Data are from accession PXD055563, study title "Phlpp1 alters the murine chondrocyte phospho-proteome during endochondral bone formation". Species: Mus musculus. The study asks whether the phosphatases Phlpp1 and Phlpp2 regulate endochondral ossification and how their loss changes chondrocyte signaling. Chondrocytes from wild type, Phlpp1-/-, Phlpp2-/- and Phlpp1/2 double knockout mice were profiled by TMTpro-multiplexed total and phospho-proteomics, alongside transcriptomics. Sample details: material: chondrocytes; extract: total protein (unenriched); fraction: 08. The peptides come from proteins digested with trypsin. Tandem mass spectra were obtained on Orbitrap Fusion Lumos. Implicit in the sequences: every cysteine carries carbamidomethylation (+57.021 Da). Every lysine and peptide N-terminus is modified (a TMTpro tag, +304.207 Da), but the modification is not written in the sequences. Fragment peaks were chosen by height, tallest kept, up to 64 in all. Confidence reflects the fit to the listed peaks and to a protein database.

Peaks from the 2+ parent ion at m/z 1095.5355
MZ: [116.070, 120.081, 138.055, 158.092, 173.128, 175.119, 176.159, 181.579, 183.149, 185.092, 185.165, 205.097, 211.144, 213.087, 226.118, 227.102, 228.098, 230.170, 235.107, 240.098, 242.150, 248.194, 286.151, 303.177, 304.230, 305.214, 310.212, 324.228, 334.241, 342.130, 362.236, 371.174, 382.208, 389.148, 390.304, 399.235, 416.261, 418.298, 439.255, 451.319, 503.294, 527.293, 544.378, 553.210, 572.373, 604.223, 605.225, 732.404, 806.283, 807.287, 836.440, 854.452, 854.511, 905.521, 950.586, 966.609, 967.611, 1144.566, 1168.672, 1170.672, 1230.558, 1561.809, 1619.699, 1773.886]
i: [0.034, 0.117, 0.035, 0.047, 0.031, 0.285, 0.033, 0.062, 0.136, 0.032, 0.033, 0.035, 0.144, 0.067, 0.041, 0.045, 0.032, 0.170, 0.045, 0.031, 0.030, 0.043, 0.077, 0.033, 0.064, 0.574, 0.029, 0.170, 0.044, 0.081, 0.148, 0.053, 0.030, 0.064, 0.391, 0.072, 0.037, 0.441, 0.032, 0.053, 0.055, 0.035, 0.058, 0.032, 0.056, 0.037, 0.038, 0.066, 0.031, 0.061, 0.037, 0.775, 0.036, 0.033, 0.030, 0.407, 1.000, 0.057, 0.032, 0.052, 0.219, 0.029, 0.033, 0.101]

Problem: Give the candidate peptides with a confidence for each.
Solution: GPLCIDCTDGFFSLQR
Confidence in the match: confident

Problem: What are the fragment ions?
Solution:
175.119  y1
303.177  y2
416.261  y3
503.294  y4
854.452  y7
1230.558  y10
362.236  b1
572.373  b3
732.404  b4
158.092  y1-17
286.151  y2-17
399.235  y3-17
836.440  y7-18
334.241  a1
544.378  a3
371.174  internal-PLC
389.148  internal-CID
120.081  imm. F
305.214  whole tag

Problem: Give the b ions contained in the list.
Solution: b1, b3 and b4.

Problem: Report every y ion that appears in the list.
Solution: y1, y2, y3, y4, y7 and y10.

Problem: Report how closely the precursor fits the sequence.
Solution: The calculated m/z comes out at 1095.5358, for an error of -0.3 ppm.